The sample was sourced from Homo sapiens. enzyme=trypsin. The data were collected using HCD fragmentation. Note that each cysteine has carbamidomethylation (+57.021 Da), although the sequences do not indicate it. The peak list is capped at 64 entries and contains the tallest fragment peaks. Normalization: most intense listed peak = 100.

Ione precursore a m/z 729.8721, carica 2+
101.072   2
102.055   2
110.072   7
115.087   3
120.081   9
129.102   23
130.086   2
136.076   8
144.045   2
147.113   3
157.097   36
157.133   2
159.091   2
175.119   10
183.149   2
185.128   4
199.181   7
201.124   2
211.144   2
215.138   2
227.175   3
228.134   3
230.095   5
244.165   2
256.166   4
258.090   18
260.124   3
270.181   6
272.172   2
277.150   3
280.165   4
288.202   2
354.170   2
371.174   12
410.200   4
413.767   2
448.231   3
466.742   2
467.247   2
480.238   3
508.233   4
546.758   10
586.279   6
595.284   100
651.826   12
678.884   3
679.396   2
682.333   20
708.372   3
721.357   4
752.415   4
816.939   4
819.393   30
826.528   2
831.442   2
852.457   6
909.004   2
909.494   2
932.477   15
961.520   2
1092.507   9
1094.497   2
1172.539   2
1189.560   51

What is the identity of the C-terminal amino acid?
R, that is, arginine.

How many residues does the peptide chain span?
11 residues.

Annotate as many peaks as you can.
110.072 (Imm-H); 120.081 (Imm-F); 129.102 (a1); 157.097 (b1); 175.119 (y1); 183.149 (int. LP-CO); 211.144 (int. LP); 230.095 (int. PC-CO); 258.090 (int. PC); 270.181 (b2); 288.202 (y2); 371.174 (int. LPC); 410.200 (y6^2); 448.231 (y3); 466.742 (y7^2); 467.247 (y7^2 13C); 508.233 (int. PCLH); 546.758 (y8^2); 586.279 (b9^2); 595.284 (y9^2); 651.826 (y10^2); 682.333 (y5); 721.357 (parent-NH3^2); 819.393 (y6); 932.477 (y7); 1092.507 (y8); 1172.539 (y9-NH3); 1189.560 (y9)

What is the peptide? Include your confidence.
(carb)-LLPCLHSFCLR (high)

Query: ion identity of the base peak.
At m/z 595.284: y9^2, corresponding to the last 9 residues (PCLHSFCLR), charge 2+.

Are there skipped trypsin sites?
No.